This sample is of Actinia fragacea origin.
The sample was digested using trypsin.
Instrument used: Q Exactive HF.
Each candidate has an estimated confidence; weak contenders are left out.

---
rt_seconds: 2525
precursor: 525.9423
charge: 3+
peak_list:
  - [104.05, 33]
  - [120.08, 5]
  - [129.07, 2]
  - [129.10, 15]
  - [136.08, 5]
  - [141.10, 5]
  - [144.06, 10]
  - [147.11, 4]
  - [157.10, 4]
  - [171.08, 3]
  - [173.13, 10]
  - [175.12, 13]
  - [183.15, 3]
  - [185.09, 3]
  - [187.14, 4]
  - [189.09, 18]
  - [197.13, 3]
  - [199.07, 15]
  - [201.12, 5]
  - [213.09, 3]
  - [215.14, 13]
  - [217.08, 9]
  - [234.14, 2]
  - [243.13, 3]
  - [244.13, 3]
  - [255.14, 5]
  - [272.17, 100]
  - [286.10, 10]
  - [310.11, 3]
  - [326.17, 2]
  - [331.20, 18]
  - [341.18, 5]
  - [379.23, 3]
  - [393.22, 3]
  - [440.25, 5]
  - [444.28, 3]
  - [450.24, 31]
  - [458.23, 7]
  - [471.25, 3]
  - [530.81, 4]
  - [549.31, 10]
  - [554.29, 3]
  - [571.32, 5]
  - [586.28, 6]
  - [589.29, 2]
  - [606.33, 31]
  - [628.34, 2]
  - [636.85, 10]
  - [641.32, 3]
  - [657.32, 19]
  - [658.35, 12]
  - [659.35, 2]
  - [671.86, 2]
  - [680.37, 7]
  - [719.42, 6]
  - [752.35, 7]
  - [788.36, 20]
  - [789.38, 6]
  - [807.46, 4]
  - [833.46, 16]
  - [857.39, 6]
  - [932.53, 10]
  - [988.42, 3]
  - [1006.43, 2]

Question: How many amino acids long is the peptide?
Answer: 15 residues.

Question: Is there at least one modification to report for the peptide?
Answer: No, none.

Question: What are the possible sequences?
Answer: DTSPDKVNLGVGAFR, 0.99

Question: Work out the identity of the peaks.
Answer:
| m/z | ion |
|---|---|
| 120.08 | imm(F) |
| 175.12 | y1 |
| 189.09 | a2 |
| 199.07 | b2-H2O |
| 217.08 | b2 |
| 286.10 | b3-H2O |
| 341.18 | internal PDK |
| 393.22 | y3 |
| 440.25 | internal PDKV |
| 450.24 | y4 |
| 530.81 | y10++ |
| 549.31 | y5 |
| 554.29 | internal PDKVN |
| 606.33 | y6 |
| 628.34 | y12-NH3++ |
| 636.85 | y12++ |
| 680.37 | y13++ |
| 719.42 | y7 |
| 833.46 | y8 |
| 857.39 | b8 |
| 932.53 | y9 |
Further peaks fit a co-eluting peptide: KQDVDAMMSLADPR/3 at m/z 526.25, with y2 272.17, y4 458.23, b4 471.25, y5 571.32, b5 586.28, b6 657.32, y6 658.35, b7 788.36, b9 1006.43